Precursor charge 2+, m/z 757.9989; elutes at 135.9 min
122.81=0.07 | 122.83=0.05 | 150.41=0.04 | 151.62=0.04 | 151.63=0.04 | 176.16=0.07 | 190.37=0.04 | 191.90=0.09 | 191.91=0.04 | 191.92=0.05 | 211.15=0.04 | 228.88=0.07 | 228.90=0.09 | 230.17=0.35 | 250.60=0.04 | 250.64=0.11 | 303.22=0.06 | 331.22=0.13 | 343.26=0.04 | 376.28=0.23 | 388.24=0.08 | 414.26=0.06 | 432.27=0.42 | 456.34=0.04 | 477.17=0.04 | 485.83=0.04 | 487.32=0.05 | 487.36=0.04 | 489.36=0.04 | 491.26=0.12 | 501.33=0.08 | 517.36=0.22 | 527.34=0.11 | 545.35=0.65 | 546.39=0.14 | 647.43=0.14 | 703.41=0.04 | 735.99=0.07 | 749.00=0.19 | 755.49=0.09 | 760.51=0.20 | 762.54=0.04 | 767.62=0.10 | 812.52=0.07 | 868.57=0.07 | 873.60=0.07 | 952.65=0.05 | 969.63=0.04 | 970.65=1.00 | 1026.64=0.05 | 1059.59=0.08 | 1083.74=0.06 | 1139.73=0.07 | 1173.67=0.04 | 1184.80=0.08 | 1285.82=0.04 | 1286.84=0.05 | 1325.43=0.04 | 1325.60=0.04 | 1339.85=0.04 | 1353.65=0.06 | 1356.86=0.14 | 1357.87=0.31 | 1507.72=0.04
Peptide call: (+229.16)-TTIPILTGLK(+229.16) (0.99)
Modifications: a TMT 6/10/11-plex tag on the N-terminus and a TMT 6/10/11-plex tag on K10
Explained intensity: 62%
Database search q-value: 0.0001
Observed mass: 1513.983 Da
Order taken from the database: none
Annotated peaks: 376.28 = y1+ | 489.36 = y2+ | 647.43 = y4+ | 760.51 = y5+ | 873.60 = y6+ | 970.65 = y7+ | 485.83 = y7++ | 1083.74 = y8+ | 1184.80 = y9+ | 331.22 = b1+ | 432.27 = b2+ | 545.35 = b3+ | 755.49 = b5+ | 868.57 = b6+ | 969.63 = b7+ | 1026.64 = b8+ | 1139.73 = b9+ | 952.65 = y7-H2O+ | 414.26 = b2-H2O+ | 527.34 = b3-H2O+ | 303.22 = a1+ | 517.36 = a3+ | 749.00 = p-H2O++ | 211.15 = internal IP | 230.17 = cleaved tag

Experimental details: The sample comes from Lacticaseibacillus rhamnosus. Experimental condition: strain: BS-Pro-8 (KCTC 15876BP); material: bacterial vesicles (extracellular vesicles and cell-derived vesicles, pooled); method: TMT 6-plex, nano-LC C18, Orbitrap Exploris 480; tmt channels: extracellular vesicles and cell-derived vesicles. Digestion protease: trypsin. Ions fragmented via HCD.